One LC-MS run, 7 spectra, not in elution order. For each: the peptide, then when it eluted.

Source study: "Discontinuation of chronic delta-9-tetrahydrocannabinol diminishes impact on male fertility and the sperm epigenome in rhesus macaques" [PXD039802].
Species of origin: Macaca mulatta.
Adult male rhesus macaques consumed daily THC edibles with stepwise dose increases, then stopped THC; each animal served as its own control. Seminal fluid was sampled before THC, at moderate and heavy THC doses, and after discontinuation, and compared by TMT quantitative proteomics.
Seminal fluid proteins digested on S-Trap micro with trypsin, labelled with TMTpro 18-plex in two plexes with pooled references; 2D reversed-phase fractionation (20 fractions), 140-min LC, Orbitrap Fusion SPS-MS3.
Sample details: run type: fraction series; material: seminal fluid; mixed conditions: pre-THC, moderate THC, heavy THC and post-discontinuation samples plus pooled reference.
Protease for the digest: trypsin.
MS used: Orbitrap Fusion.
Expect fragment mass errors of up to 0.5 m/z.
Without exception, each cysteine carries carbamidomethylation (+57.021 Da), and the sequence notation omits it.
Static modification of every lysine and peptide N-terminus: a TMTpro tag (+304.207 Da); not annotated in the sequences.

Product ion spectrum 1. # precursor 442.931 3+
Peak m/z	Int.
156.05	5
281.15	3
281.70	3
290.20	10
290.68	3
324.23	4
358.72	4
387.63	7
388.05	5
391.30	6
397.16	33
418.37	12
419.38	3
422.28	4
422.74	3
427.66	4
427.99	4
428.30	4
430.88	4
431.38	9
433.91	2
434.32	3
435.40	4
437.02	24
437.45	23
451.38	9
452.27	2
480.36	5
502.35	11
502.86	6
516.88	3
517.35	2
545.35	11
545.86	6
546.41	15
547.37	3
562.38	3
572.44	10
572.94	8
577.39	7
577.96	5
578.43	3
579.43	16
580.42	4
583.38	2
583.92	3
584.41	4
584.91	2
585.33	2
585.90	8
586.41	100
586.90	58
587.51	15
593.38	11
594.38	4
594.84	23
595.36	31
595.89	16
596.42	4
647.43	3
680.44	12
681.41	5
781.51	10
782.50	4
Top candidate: LQTSLRPAH
Assignment confidence: very strong
Ion assignments: y1 at 156.05 | y3 at 324.23 | y7++ at 391.30 | b1 at 418.37 | b1 isotope at 419.38 | precursor-H2O+++ at 437.02 | y4 at 480.36 | b6++ at 502.35 | b2 at 546.41 | b2 isotope at 547.37 | b8++ at 586.41 | y5 at 593.38 | y5 isotope at 594.38 | b3 at 647.43 | y6 at 680.44 | y6 isotope at 681.41 | y7 at 781.51 | y7 isotope at 782.50
Retention time: 42.1 min

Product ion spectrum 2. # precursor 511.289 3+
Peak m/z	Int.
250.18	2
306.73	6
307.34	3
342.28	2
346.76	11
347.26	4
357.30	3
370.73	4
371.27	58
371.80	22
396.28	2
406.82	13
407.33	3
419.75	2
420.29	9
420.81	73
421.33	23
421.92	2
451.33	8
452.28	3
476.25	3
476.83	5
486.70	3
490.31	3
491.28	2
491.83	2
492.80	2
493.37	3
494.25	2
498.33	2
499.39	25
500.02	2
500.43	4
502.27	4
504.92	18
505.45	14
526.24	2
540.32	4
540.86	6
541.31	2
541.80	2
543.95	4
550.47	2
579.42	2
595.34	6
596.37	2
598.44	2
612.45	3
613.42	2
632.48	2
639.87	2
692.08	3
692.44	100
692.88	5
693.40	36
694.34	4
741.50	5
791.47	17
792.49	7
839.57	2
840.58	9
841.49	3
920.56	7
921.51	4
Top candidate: GHLEVPSSVFR
Assignment confidence: very strong
Ion assignments: y6++ at 346.76 | b4++ at 371.27 | y7++ at 396.28 | b5++ at 420.81 | y3 at 421.33 | y4-H2O at 490.31 | b2 at 499.39 | precursor-H2O+++ at 505.45 | y5 at 595.34 | y5 isotope at 596.37 | b3 at 612.45 | y6 at 692.44 | b4 at 741.50 | y7 at 791.47 | y7 isotope at 792.49 | b5 at 840.58 | b5 isotope at 841.49 | y8 at 920.56 | y8 isotope at 921.51
Retention time: 66.7 min

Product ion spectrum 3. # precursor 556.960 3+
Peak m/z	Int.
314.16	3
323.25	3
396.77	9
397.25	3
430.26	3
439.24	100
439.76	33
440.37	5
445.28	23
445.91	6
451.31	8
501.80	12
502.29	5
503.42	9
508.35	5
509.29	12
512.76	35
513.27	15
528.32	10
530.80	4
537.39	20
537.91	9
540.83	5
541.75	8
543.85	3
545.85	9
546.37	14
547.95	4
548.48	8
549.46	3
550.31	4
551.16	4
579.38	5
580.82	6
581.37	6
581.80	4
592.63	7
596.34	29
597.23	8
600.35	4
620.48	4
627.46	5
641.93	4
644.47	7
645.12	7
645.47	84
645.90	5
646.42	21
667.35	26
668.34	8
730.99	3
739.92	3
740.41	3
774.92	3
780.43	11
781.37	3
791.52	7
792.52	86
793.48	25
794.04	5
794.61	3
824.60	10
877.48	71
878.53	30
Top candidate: GPSVFPLASCSRS
Assignment confidence: very strong
Ion assignments: b5++ at 396.77 | y8++ at 439.24 | b6++ at 445.28 | b7++ at 501.80 | y4 at 509.29 | y9++ at 512.76 | b3-H2O at 528.32 | b8++ at 537.39 | b3 at 546.37 | y5 at 596.34 | y5 isotope at 597.23 | b4-H2O at 627.46 | b4 at 645.47 | y6 at 667.35 | y6 isotope at 668.34 | y7 at 780.43 | y7 isotope at 781.37 | b5 at 792.52 | b5 isotope at 793.48 | y8 at 877.48 | y8 isotope at 878.53
Retention time: 69.4 min

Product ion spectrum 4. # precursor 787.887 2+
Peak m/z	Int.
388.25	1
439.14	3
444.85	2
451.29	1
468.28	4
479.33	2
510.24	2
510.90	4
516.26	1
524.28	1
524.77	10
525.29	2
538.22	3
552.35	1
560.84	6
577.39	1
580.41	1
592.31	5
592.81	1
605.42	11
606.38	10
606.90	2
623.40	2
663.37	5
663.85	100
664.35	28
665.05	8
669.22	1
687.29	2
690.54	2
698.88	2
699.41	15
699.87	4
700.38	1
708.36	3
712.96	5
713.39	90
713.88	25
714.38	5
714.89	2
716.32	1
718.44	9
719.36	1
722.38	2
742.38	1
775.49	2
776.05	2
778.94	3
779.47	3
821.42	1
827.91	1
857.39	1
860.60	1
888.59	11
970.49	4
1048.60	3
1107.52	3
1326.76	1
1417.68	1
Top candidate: YHLGLCYDVM
Assignment confidence: very strong
Ion assignments: b1 at 468.28 | y4-NH3 at 510.24 | b6++ at 524.77 | b2 at 605.42 | b8++ at 663.85 | y5 at 687.29 | b9++ at 713.39 | b3 at 718.44 | b3 isotope at 719.36 | b4 at 775.49 | precursor-H2O++ at 778.94 | b5 at 888.59 | y8 at 970.49 | b6 at 1048.60 | y9 at 1107.52
Retention time: 88.7 min

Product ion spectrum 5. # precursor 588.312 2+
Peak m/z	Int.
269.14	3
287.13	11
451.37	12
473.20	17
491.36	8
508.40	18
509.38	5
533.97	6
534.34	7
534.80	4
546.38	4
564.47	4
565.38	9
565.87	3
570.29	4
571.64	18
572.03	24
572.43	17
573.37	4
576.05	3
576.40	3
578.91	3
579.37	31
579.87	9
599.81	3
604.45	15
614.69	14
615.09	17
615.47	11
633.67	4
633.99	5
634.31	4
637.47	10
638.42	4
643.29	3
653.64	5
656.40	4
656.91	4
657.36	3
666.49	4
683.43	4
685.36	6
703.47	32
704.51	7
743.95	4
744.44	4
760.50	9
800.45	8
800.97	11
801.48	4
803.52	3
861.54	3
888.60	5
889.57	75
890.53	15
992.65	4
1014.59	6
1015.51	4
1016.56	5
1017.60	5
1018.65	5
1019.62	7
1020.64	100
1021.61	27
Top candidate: WLVGEMH
Assignment confidence: very strong
Ion assignments: y2-H2O at 269.14 | y2 at 287.13 | y4 at 473.20 | b1 at 491.36 | a2 at 576.40 | precursor-H2O++ at 579.37 | b2 at 604.45 | y6 at 685.36 | b3 at 703.47 | b3 isotope at 704.51 | b4 at 760.50 | a5 at 861.54 | b5 at 889.57 | b5 isotope at 890.53 | a6 at 992.65 | b6 at 1020.64 | b6 isotope at 1021.61
Retention time: 80.3 min

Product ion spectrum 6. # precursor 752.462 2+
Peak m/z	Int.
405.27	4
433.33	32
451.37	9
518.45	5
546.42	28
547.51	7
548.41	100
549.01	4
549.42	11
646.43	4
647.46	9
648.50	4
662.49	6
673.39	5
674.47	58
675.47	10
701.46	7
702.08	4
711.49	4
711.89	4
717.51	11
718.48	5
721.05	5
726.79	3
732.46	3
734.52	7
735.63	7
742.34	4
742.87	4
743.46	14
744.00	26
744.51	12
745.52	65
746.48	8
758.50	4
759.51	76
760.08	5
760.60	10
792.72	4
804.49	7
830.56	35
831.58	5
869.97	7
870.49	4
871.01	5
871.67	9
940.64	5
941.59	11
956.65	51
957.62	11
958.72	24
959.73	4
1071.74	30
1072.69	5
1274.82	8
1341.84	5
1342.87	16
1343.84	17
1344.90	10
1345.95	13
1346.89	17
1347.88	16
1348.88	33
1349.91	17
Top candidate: QIQAPNPK
Assignment confidence: very strong
Ion assignments: a1 at 405.27 | b1 at 433.33 | y1 at 451.37 | a2 at 518.45 | b2 at 546.42 | b2 isotope at 547.51 | y2 at 548.41 | a3 at 646.43 | y3 at 662.49 | b3 at 674.47 | b3 isotope at 675.47 | a4 at 717.51 | precursor-H2O++ at 743.46 | b4 at 745.52 | b4 isotope at 746.48 | y4 at 759.51 | y5 at 830.56 | y5 isotope at 831.58 | y6-H2O at 940.64 | y6-NH3 at 941.59 | b6 at 956.65 | b6 isotope at 957.62 | y6 at 958.72 | y6 isotope at 959.73 | y7 at 1071.74 | y7 isotope at 1072.69
Retention time: 51.0 min

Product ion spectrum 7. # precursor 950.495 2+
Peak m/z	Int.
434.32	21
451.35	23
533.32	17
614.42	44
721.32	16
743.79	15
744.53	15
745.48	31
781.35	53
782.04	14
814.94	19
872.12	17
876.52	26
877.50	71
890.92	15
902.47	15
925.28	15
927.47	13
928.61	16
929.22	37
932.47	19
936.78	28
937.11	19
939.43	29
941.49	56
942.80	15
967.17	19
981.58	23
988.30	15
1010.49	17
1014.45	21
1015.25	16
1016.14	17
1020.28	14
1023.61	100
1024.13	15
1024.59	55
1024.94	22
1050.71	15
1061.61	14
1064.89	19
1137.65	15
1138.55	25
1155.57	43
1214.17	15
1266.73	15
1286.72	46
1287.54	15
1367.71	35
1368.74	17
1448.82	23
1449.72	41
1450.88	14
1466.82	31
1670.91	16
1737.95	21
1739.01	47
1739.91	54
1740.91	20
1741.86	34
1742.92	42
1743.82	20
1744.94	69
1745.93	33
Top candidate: EVTQDFMMYK
Assignment confidence: very strong
Ion assignments: b1 at 434.32 | y1 at 451.35 | b2 at 533.32 | y2 at 614.42 | b4-H2O at 744.53 | y3 at 745.48 | y4 at 876.52 | b5 at 877.50 | precursor-H2O++ at 941.49 | y5 at 1023.61 | b7-H2O at 1137.65 | y6 or b7-NH3 at 1138.55 | b7 at 1155.57 | y7 at 1266.73 | b8 at 1286.72 | b8 isotope at 1287.54 | y8 at 1367.71 | y8 isotope at 1368.74 | y9-H2O at 1448.82 | b9 at 1449.72 | b9 isotope at 1450.88 | y9 at 1466.82
Retention time: 87.5 min